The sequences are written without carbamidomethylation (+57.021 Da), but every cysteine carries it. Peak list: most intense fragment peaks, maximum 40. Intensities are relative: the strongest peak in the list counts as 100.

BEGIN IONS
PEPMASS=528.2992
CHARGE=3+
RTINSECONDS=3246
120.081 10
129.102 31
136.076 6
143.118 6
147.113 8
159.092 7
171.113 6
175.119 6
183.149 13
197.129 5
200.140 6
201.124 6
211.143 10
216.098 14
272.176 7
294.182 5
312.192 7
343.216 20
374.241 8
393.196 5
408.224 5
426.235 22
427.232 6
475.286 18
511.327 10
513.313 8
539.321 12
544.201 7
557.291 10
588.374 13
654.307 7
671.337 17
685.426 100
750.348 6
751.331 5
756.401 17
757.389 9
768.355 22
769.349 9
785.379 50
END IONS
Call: KIAEDNNIPLTNIK
ID confidence: 99%
Molecular formula: C69H119N19O23
Monoisotopic mass: 1581.8726 Da
Mass error: +2.0 ppm
From protein: Acetyltransferase component of pyruvate dehydrogenase complex (LOC101244498, A0A3Q7H441)
Species: Solanum lycopersicum
Precursor neutral mass: 1581.876 Da
Peak assignments: 129.102 = y(1)-H2O; 147.113 = y(1); 183.149 = int(IP-CO); 211.143 = int(IP); 216.098 = int(TN); 294.182 = int(PLT-H2O); 312.192 = int(PLT); 343.216 = y(6)++; 374.241 = y(3); 393.196 = b(7)++; 426.235 = int(PLTN); 475.286 = y(4); 539.321 = int(PLTNI); 557.291 = b(5); 588.374 = y(5); 654.307 = b(6)-NH3; 671.337 = b(6); 685.426 = y(6); 757.389 = a(7); 768.355 = b(7)-NH3; 785.379 = b(7)

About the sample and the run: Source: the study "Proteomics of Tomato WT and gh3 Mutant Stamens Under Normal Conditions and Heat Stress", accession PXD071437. The sample material stems from Solanum lycopersicum. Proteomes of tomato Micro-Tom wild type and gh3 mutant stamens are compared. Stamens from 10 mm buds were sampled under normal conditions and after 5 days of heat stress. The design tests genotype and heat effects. Recorded for this sample: strain: Micro-Tom; material: stamens from 10 mm floral buds. Protease: trypsin. Source instrument: Q Exactive.